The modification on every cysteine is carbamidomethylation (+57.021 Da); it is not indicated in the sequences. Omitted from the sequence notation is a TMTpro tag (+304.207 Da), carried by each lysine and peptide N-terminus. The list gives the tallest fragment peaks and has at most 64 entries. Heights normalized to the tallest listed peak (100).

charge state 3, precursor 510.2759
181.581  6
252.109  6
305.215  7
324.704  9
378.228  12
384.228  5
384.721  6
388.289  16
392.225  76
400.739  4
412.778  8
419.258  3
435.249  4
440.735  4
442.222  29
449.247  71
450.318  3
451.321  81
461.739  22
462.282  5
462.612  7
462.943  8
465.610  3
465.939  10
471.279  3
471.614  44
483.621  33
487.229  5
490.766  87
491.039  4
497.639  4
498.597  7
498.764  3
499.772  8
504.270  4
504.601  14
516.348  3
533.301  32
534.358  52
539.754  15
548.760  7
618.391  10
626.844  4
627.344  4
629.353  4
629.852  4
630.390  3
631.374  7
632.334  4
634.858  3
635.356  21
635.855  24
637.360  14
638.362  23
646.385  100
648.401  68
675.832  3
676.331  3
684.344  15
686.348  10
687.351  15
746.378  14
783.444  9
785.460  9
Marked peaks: y1 +K (451.32); y2 +T[Phospho] (632.33); y3 +N (746.38); y4++ +H (442.22); y5++ +I (498.76); b1 +N (419.26); b2 +N (533.30); b3 +I (646.39); b4 +H (783.44); b4++ (392.23); b5++ +N (449.25); b6++ +T[Phospho] (539.75); y2-H3PO4 (534.36); y3-H3PO4 (648.40); y3-H3PO4++ (324.70); y4-H3PO4 (785.46); b3-NH3 (629.35); b5-NH3++ (440.74); b6-H3PO4++ (490.77); a3 (618.39); precursor-H2O+++ (504.27); precursor-NH3+++ (504.60); int. HN (252.11); tag ion (305.22)
Proposed sequence: NNIHNT[Phospho]K
Assignment confidence: confident
Mods: phosphorylation on T6
Elemental formula: C50[13C]14H108N15[15N]4O21P
Monoisotopic mass: 1527.8056 Da
Explained intensity: 65%
Precursor neutral mass: 1527.806 Da
Order not shown by the fragments: none

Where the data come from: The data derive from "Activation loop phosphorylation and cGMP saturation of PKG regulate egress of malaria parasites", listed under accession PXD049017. In terms of species, the sample is from Plasmodium falciparum 3D7. The study examines how stimulation loop phosphorylation (T695) and cGMP binding regulate the Plasmodium falciparum cGMP-dependent protein kinase PKG during egress. Schizonts from a PKG-GFP control line and rapamycin-treated T695A and T695E mutant lines were synchronised with compound 2, released for 15 minutes, and profiled by TMTpro 18-plex phosphoproteomics. All conditions are mixed in each run. Sample conditions: strain: 3D7; material: schizonts; treatment: compound 2 for 2 h then washout for 15 min; extract: phosphopeptides (SMOAC TiO2 and Fe-NTA), high pH reversed-phase fraction; tmt mix: PKG-GFP control, pkg T695A and pkg T695E lines (rapamycin treated), 3 biological x 2 technical replicates; fraction: 4. The protease here was trypsin. Precursors were fragmented using CID; instrument: Orbitrap Eclipse.